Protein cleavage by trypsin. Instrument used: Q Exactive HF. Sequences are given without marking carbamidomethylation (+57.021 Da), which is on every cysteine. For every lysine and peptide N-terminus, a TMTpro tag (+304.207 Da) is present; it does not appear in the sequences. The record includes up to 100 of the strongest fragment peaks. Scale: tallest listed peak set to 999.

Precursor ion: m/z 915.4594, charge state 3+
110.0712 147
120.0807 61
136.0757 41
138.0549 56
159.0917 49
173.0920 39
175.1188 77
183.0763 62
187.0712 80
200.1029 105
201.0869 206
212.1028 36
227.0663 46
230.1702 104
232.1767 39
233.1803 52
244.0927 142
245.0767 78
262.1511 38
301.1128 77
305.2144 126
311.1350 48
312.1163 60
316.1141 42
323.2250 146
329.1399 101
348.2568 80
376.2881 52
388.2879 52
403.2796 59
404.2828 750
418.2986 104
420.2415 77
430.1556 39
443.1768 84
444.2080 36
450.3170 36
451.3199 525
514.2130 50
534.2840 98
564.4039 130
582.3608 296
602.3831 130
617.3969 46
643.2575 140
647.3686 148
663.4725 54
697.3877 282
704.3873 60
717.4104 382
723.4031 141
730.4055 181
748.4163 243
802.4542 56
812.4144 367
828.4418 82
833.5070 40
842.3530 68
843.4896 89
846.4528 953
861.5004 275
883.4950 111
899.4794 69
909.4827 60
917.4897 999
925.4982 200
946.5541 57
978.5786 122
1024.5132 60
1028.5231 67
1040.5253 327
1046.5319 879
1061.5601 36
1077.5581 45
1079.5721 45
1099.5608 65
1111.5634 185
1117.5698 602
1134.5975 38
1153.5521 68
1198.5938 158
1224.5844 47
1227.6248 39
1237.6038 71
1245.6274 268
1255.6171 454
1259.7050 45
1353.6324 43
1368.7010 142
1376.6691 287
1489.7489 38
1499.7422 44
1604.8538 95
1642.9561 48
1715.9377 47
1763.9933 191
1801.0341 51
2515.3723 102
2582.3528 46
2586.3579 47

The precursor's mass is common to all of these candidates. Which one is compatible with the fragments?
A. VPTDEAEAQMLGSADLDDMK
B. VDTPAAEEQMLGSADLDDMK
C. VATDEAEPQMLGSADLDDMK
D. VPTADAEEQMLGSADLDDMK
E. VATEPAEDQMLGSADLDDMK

A, which is VPTDEAEAQMLGSADLDDMK.

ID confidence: very strong
Matched peaks: 451.3199 is y_1, 582.3608 is y_2, 697.3877 is y_3, 812.4144 is y_4, 925.4982 is y_5, 1040.5253 is y_6, 1111.5634 is y_7, 1198.5938 is y_8, 1255.6171 is y_9, 1368.7010 is y_10, 1499.7422 is y_11, 404.2828 is b_1, 602.3831 is b_3, 717.4104 is b_4, 846.4528 is b_5, 917.4897 is b_6, 1046.5319 is b_7, 1117.5698 is b_8, 1245.6274 is b_9, 1376.6691 is b_10, 1489.7489 is b_11, 1237.6038 is y_9-H2O, 828.4418 is b_5-H2O, 899.4794 is b_6-H2O, 1028.5231 is b_7-H2O, 1099.5608 is b_8-H2O, 1227.6248 is b_9-H2O, 376.2881 is a_1, 173.0920 is int. EA-CO, 183.0763 is int. EA-H2O, 187.0712 is int. AD, 200.1029 is int. AQ, 201.0869 is int. EA, 227.0663 is int. DE-H2O, 245.0767 is int. DE, 316.1141 is int. DEA, 443.1768 is int. PTDE, 514.2130 is int. PTDEA, 643.2575 is int. PTDEAE, 305.2144 is tag ion